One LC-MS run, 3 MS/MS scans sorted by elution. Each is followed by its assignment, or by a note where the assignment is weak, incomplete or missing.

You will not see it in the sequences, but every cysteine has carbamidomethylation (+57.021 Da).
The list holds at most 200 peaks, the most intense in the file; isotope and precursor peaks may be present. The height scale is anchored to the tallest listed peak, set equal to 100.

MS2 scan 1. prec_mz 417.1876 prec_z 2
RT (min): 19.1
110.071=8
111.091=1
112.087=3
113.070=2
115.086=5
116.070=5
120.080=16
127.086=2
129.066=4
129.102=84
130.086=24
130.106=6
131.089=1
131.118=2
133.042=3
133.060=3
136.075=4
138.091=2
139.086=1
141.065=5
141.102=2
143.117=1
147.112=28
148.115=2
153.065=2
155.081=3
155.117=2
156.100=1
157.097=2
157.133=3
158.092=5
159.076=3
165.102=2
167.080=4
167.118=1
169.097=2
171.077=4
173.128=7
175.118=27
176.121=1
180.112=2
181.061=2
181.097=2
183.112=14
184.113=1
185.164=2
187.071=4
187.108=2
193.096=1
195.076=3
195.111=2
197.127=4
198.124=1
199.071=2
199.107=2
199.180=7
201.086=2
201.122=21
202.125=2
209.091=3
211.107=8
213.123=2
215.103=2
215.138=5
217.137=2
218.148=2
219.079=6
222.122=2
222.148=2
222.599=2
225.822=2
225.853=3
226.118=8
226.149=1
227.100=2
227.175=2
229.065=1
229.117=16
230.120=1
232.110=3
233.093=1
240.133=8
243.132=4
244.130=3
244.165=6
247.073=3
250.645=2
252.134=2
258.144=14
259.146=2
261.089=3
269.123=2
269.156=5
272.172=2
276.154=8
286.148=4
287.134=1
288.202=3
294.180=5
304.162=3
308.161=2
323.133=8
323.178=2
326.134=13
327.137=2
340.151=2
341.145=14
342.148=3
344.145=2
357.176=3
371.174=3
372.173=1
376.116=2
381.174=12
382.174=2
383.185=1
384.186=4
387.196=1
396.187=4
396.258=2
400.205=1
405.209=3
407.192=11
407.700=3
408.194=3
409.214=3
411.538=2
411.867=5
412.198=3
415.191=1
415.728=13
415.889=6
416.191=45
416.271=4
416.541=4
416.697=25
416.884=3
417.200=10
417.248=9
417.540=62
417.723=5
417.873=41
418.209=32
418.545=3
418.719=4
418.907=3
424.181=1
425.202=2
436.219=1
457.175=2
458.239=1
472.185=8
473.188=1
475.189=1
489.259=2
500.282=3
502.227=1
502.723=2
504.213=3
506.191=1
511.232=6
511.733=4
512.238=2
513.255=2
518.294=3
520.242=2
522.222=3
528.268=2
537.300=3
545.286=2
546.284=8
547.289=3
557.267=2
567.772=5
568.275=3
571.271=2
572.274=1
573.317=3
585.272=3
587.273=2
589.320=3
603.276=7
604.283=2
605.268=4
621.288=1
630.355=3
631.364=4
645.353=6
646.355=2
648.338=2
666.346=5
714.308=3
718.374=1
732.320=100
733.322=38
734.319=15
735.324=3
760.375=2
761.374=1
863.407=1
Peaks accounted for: y(1) at 116.070, y(2)-H2O at 169.097, y(2) at 187.108, a(2) at 201.122, a(2) 13C at 202.125, b(2)-H2O at 211.107, b(2) at 229.117, b(2) 13C at 230.120, y(3)-H2O at 240.133, y(3) at 258.144, y(3) 13C at 259.146, b(3)-H2O at 326.134, b(3)-H2O 13C at 327.137, b(3) at 344.145, b(4)-H2O at 457.175, b(4) at 475.189
ID: IDDMTAAP
How sure: very weak, 30%

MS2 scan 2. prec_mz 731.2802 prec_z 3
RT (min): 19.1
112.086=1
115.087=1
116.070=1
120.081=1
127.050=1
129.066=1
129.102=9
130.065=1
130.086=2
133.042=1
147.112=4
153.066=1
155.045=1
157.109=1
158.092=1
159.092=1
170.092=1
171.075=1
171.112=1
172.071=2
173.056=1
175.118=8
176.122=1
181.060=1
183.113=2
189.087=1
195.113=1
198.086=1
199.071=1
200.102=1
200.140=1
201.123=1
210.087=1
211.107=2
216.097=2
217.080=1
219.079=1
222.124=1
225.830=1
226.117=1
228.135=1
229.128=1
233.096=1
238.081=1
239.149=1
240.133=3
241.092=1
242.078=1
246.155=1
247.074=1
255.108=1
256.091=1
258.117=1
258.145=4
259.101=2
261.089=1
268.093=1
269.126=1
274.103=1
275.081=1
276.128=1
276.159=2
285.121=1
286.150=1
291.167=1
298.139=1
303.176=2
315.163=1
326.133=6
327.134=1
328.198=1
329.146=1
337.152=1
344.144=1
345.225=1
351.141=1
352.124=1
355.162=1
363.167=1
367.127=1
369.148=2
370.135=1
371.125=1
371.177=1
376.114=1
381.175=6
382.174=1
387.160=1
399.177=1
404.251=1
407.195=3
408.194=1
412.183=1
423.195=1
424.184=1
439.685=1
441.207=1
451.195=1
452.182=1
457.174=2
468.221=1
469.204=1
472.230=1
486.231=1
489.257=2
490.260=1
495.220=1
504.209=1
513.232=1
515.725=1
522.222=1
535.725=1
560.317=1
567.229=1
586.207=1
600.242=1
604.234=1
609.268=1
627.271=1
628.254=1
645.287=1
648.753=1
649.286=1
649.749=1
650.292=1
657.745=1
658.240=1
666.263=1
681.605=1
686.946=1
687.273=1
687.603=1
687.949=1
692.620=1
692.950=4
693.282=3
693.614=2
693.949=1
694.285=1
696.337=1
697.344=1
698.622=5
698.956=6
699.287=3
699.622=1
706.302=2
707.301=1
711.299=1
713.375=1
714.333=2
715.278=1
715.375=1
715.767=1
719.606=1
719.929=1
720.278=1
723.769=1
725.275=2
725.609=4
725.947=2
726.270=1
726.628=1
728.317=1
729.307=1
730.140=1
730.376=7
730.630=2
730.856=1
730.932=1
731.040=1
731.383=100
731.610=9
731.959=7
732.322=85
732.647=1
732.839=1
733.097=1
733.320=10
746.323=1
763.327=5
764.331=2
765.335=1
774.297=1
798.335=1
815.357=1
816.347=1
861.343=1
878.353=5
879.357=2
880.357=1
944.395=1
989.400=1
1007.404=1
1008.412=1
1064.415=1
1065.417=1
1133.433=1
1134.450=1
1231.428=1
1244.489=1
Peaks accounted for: Imm-R-NH3 at 112.086, b(2)-H2O²⁺ at 120.081, Imm-C(cam) at 133.042, y(1)-H2O at 157.109, y(1)-NH3 at 158.092, Imm-W at 159.092, y(1) at 175.118, y(1) 13C at 176.122, b(2)-H2O at 239.149, b(2)-NH3 at 240.133, internal DGT-H2O at 256.091, internal DGT at 274.103, internal GGC at 275.081, y(2)-NH3 at 286.150, y(2) at 303.176, b(3)-NH3 at 355.162, y(6)²⁺ at 382.174, b(4)-NH3 at 412.183, y(7)²⁺ at 439.685, y(3)-NH3 at 472.230, y(3) at 489.257, y(3) 13C at 490.260, y(8)²⁺ at 504.209, b(5)-NH3 at 513.232, b(10)-H3PO4²⁺ at 515.725, y(10)-H3PO4²⁺ at 567.229, b(6)-H2O at 627.271, b(6)-NH3 at 628.254, b(6) at 645.287, y(4) at 649.286, y(4) 13C at 650.292, b(12)²⁺ at 657.745, b(13)-H3PO4²⁺ at 666.263, precursor-H3PO4³⁺ at 698.622, precursor-H3PO4³⁺ 13C at 698.956, precursor-H3PO4³⁺ 13C2 at 699.287, precursor-H3PO4³⁺ 13C3 at 699.622, y(5) at 706.302, y(5) 13C at 707.301, precursor-H2O³⁺ at 725.275, precursor-NH3³⁺ at 725.609, precursor-NH3³⁺ 13C at 725.947, b(7)-H2O at 728.317, b(7)-NH3 at 729.307, b(7) at 746.323, y(6) at 763.327, y(6) 13C at 764.331, y(6) 13C2 at 765.335, b(8)-H2O at 815.357, b(8)-NH3 at 816.347, y(7) at 878.353, y(7) 13C at 879.357, y(7) 13C2 at 880.357, b(9)-NH3 at 944.395, y(8)-H2O at 989.400, y(8) at 1007.404, y(8) 13C at 1008.412, y(9) at 1064.415, y(9) 13C at 1065.417, y(10)-H3PO4 at 1133.433, y(10) at 1231.428
ID: QKDGTDTSQS[Phospho]GEDGGCWQR
How sure: weak, 55%
Alternative assignments: QKDGTDTS[Phospho]QSGEDGGCWQR (weak, 40%)
Positional isomers that this scan does not fully resolve.
Organism: Homo sapiens

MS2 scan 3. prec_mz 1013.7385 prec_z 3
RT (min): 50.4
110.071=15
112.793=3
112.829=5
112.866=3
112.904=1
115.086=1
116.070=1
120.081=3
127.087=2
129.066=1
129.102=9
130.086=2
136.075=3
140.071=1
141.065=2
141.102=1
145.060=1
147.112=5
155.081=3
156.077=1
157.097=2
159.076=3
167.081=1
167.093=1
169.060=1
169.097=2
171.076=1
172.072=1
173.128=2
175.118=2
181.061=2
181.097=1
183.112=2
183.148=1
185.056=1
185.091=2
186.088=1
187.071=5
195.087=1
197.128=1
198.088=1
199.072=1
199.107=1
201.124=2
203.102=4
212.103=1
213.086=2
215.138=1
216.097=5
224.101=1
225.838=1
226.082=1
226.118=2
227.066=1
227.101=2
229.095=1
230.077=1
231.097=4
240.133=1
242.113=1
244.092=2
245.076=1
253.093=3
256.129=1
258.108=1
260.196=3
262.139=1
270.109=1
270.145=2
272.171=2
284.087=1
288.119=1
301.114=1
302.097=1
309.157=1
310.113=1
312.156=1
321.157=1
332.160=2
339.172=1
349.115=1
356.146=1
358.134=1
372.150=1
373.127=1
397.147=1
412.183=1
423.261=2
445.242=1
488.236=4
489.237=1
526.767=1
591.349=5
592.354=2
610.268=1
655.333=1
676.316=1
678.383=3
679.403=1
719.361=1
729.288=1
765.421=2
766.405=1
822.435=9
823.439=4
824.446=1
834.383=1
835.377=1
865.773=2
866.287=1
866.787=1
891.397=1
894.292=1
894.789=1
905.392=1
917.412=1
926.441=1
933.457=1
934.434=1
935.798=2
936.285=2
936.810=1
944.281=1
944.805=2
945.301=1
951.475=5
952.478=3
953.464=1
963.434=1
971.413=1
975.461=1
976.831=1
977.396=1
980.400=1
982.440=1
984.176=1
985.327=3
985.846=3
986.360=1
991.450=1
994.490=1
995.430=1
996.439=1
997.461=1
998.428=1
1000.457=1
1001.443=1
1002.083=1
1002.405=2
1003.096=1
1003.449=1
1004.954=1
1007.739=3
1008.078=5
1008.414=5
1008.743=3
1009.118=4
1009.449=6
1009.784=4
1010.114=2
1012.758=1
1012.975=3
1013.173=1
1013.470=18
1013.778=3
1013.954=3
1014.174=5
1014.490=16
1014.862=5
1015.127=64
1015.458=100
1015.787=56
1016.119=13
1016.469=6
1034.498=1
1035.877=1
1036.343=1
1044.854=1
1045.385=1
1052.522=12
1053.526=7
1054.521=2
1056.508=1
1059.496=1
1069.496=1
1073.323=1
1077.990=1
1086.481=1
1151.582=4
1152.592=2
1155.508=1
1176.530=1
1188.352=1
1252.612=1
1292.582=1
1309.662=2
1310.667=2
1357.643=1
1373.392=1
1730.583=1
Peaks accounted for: y(1)-H2O at 129.102, y(1)-NH3 at 130.086, Imm-Y at 136.075, y(1) at 147.112, a(2) at 159.076, b(2)-H2O at 169.060, b(2) at 187.071, internal SPA at 256.129, b(3) at 258.108, y(2) at 260.196, internal TEG-H2O at 270.109, internal ADD[Dehydrated] at 284.087, internal TEG at 288.119, internal DGQ at 301.114, internal EDG at 302.097, internal PAY at 332.160, internal QDN at 358.134, y(3) at 423.261, internal PAYL at 445.242, y(10)²⁺ at 526.767, y(5) at 591.349, y(5) 13C at 592.354, y(13)²⁺ at 655.333, y(6) at 678.383, y(14)²⁺ at 719.361, y(7) at 765.421, y(8) at 822.435, y(8) 13C at 823.439, y(8) 13C2 at 824.446, y(18)²⁺ at 926.441, y(9)-H2O at 933.457, b(9) at 944.281, y(9) at 951.475, y(9) 13C at 952.478, precursor-H2O³⁺ at 1007.739, precursor-H2O³⁺ 13C at 1008.078, precursor-H2O³⁺ 13C2 at 1008.414, precursor-H2O³⁺ 13C3 at 1008.743, y(10) at 1052.522, y(10) 13C at 1053.526, y(10) 13C2 at 1054.521, b(10) at 1073.323, y(11) at 1151.582, y(11) 13C at 1152.592, b(11) at 1188.352, y(13) at 1309.662, y(13) 13C at 1310.667
ID: GEADD[Dehydrated]EDDDEDGQDNQGTVTEGSSPAYLK
How sure: very weak, 15%
Alternative assignments: GEADDED[Dehydrated]DDEDGQDNQGTVTEGSSPAYLK (very weak, 15%); GEADDEDD[Dehydrated]DEDGQDNQGTVTEGSSPAYLK (very weak, 15%); GEADDEDDD[Dehydrated]EDGQDNQGTVTEGSSPAYLK (very weak, 15%)
Positional isomers that this scan does not fully resolve.

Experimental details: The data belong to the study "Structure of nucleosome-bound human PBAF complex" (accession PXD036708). Species of origin: Homo sapiens. Structural study of the recombinant 13-subunit human PBAF chromatin remodeling complex bound to an in vitro acetylated nucleosome in the ADP-BeF3 state. Cross-linking mass spectrometry of the PBAF-nucleosome complex supported cryo-EM model building; the three runs are repeat injections of one cross-linked sample. Experimental condition: strain: Expi293F; material: purified recombinant PBAF complex bound to acetylated nucleosome; treatment: DSS cross-linking with ADP-BeF3. Digested with trypsin. The measurements used Q Exactive as the mass spectrometer and HCD for fragmentation.